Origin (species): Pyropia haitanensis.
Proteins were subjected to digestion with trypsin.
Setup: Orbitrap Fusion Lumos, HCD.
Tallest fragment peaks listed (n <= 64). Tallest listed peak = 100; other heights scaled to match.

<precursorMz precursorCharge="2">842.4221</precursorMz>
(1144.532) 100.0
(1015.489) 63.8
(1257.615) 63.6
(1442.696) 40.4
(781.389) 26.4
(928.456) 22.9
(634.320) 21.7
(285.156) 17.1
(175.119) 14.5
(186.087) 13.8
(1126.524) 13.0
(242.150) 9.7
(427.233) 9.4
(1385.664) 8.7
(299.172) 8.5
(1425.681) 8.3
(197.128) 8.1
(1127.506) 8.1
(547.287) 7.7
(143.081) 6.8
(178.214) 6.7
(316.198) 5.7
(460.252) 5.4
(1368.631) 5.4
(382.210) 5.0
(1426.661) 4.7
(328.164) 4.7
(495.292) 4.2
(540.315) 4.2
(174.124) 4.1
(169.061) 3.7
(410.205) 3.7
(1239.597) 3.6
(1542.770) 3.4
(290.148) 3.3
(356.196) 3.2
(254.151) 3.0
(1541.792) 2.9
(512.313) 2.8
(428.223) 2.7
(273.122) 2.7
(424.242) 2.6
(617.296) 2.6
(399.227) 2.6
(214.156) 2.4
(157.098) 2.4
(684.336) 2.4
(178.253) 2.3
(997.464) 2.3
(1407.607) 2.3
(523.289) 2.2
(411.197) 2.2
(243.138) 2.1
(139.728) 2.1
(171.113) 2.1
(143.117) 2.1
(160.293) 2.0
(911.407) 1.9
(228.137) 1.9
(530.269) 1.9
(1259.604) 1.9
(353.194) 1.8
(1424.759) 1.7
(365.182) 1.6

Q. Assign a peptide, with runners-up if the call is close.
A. AAVGQIESFFSSGLDR (0.99)

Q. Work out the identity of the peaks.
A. 175.12 -> y1; 290.15 -> y2; 460.25 -> y4; 547.29 -> y5; 634.32 -> y6; 781.39 -> y7; 928.46 -> y8; 1015.49 -> y9; 1144.53 -> y10; 1257.62 -> y11; 1385.66 -> y12; 1442.70 -> y13; 143.08 -> b2; 242.15 -> b3; 299.17 -> b4; 427.23 -> b5; 540.32 -> b6; 273.12 -> y2-17; 617.30 -> y6-17; 997.46 -> y9-18; 1126.52 -> y10-18; 1127.51 -> y10-17; 1239.60 -> y11-18; 1368.63 -> y12-17; 684.34 -> y12-18^2; 1425.68 -> y13-17; 410.21 -> b5-17; 523.29 -> b6-17; 214.16 -> a3; 143.12 -> int(AV-28); 157.10 -> int(VG); 171.11 -> int(AV); 186.09 -> int(GQ); 228.14 -> int(AVG); 285.16 -> int(VGQ); 356.20 -> int(AVGQ)

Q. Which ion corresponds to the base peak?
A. That's y10 at m/z 1144.532, in other words the last 10 residues (ESFFSSGLDR), charge 1+.

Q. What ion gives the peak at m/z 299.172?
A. At m/z 299.172: b4, corresponding to the first 4 residues (AAVG), charge 1+.

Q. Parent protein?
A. Allophycocyanin beta 18 subunit (apcF, M9PQW0), residues 22 to 37.